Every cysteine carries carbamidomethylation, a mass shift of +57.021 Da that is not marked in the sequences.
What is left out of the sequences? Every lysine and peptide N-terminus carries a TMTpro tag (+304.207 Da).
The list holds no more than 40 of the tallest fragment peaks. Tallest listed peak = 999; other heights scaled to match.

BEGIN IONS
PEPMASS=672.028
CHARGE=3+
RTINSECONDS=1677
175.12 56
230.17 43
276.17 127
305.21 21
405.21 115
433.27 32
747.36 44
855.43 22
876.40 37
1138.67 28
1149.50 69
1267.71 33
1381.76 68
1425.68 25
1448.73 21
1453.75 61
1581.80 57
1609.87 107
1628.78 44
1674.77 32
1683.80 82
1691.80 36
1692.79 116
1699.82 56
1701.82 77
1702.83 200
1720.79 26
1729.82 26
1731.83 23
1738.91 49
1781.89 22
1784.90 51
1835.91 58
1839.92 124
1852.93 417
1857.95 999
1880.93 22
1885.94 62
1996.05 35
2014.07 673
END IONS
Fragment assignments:
2014.07: precursor
276.17: y2
405.21: y3
1609.87: b9
1149.50: y10
1381.76: b7
1581.80: y11
175.12: y1
1738.91: b10
747.36: y6
876.40: y7
1267.71: b6
433.27: b1
1138.67: b5
305.21: whole tag
Match: QKGSEENLDETR [high, 99%]
Formula: C71[13C]14H142N20[15N]4O31 | Cleavages seen: 8 of 11 | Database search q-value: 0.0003 | Taxon: Rattus norvegicus | Precursor neutral mass: 2013.062 Da | Stretches of unproven order: G3-E5, L8-D9

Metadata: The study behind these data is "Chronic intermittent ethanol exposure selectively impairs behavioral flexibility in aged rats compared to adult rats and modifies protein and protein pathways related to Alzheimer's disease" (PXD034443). The material is from Rattus norvegicus. Recorded for this sample: material: hippocampus; time: young adult (8 weeks old at start); tmt mix: ethanol gavage and water gavage rats; fraction: 18. For digestion, trypsin was used. Mass spectrometer: Q Exactive HF.